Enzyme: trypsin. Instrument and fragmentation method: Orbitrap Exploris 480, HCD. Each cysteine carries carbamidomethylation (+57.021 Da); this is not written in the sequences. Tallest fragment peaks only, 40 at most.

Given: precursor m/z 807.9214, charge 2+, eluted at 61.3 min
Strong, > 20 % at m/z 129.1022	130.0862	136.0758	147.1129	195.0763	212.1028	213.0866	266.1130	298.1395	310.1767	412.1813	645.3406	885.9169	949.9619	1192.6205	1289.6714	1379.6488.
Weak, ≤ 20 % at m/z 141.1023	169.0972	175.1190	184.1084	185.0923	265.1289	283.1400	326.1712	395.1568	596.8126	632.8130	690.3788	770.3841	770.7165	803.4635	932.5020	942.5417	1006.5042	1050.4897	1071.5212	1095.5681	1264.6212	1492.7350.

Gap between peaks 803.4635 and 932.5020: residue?
Gap of 129.0385 observed, consistent with residue mass 129.0426 for glutamate (E).

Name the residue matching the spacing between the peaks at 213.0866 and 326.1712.
The difference is 113.0846, which corresponds to leucine or isoleucine (L/I), residue mass 113.0841.

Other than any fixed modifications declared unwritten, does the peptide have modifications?
None to report.

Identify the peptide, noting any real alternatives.
1. PDLPPYEISSDLIR, confident, 99%

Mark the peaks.
Imm-Y = 136.0758, y(1) = 175.1190, a(2) = 185.0923, b(2)-H2O = 195.0763, b(2) = 213.0866, b(3) = 326.1712, y(10)++ = 596.8126, y(11)++ = 645.3406, y(6) = 690.3788, y(7) = 803.4635, y(8) = 932.5020, y(9) = 1095.5681, y(10) = 1192.6205, y(11) = 1289.6714